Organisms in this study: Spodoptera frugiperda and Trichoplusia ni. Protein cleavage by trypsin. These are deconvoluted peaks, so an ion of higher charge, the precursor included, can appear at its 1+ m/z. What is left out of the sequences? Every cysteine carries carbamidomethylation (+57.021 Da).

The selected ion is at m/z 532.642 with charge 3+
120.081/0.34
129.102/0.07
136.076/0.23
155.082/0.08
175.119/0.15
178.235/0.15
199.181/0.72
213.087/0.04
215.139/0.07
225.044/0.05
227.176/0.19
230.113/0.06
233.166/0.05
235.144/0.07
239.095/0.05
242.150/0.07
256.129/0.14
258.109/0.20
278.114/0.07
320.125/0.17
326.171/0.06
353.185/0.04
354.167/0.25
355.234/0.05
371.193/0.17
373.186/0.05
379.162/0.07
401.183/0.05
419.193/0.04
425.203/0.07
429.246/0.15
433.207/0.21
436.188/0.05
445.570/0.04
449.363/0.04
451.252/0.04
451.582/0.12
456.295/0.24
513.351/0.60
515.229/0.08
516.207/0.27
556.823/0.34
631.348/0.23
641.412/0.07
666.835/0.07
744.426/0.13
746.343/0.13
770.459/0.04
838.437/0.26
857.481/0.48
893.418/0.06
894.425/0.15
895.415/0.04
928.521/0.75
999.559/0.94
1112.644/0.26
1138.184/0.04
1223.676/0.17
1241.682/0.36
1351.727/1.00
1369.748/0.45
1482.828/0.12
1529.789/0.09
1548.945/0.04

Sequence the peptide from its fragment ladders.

A precursor at m/z 532.642 with charge 3+ means a neutral mass of 1594.904 Da.

The y series goes from the C-terminus, and its starting value is water plus a proton (19.018):
y1 175.119: +156.101 = R
y ion 513.351: +338.232 = an open gap
y ion 641.412: +128.061 = Q
y ion 770.459: +129.047 = E
y ion 857.481: +87.022 = S
y ion 928.521: +71.040 = A
y ion 999.559: +71.038 = A
y ion 1112.644: +113.085 = L/I
y ion 1241.682: +129.038 = E
y ion 1369.748: +128.066 = Q
y ion 1482.828: +113.080 = L/I
Mass difference, last y ion to MH+: 113.08 = L/I

b ions, from the N-terminus, starting at a proton (1.007):
b2 227.176: +226.169 = possibly L/I + L/I
b3 355.234: +128.058 = Q

Result: LLQELAASEQ<gap 338.232>R, incomplete where a mass is shown. L stands for leucine or isoleucine, which have the same mass.

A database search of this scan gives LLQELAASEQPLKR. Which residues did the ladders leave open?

PLK weighs 338.232, for the gap of 338.232.
Peptide mass: 1594.904 Da (calculated).

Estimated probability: 0.99
Annotated peaks:
y1 175.119
a2 199.181
b2 227.176
int. AAS 230.113
int. LQ 242.150
int. QE 258.109
int. LQE-H2O 353.185
b3 355.234
int. LQE 371.193
y7²⁺ 429.246
y4 513.351
y10²⁺ 556.823
y5 641.412
y6 770.459
y7 857.481
y8 928.521
y9 999.559
y10 1112.644
y11-H2O 1223.676
y11 1241.682
y12-H2O 1351.727
y12 1369.748
y13 1482.828